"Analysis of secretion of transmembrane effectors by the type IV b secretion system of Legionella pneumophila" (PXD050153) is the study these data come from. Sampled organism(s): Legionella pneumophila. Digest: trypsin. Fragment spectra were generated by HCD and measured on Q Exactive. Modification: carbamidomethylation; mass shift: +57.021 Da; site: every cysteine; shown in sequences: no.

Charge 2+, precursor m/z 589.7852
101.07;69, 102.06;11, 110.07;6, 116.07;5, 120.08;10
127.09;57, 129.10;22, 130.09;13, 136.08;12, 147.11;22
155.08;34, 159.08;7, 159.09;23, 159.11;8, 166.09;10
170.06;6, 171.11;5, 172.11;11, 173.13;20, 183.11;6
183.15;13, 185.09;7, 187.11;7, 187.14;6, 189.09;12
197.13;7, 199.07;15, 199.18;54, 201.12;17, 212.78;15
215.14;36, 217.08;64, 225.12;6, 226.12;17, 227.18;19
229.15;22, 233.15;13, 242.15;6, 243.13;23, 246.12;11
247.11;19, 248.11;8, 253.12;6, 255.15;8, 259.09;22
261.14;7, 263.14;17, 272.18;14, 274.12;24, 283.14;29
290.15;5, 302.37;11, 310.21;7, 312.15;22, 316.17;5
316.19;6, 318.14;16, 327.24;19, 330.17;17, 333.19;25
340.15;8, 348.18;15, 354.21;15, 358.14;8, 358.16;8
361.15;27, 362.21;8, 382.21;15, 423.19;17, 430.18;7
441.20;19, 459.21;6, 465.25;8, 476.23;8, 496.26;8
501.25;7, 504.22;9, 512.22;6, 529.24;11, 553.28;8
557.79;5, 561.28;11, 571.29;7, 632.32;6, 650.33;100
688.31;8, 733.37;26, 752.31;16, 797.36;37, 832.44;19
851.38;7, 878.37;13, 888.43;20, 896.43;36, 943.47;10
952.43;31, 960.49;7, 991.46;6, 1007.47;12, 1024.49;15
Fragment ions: y1 +K 147.11 | y2 +W 333.19 | y3 +Y 496.26 | y4 +G 553.28 | y5 +P 650.33 | y6 +M(ox) 797.36 | y7 +V 896.43 | y8 +Q 1024.49 | y9^2 +P 561.28 | b2 +GP 155.08 | b3 +Q 283.14 | b4 +V 382.21 | b5 +M(ox) 529.24 | y1-18 129.10 | y1-17 130.09 | y2-17 316.17 | y6-64 733.37 | y7-64 832.44 | y8-64 960.49 | y8-17 1007.47 | b5-64 465.25 | b5-17 512.22 | a2 127.09 | a4 354.21 | a5 501.25 | precursor-64^2 557.79 | internal PGY 318.14 | internal PGYW 504.22 | Q immonium 101.07 | Y immonium 136.08 | W immonium 159.09
Interpretation: GPQVM(ox)PGYWK
Reliability: 99%
Also possible: n/a
Modifications: oxidation on M5
Elemental formula: C55H79N13O14S
Precursor error: -2.7 ppm
Share of listed intensity explained: 42%
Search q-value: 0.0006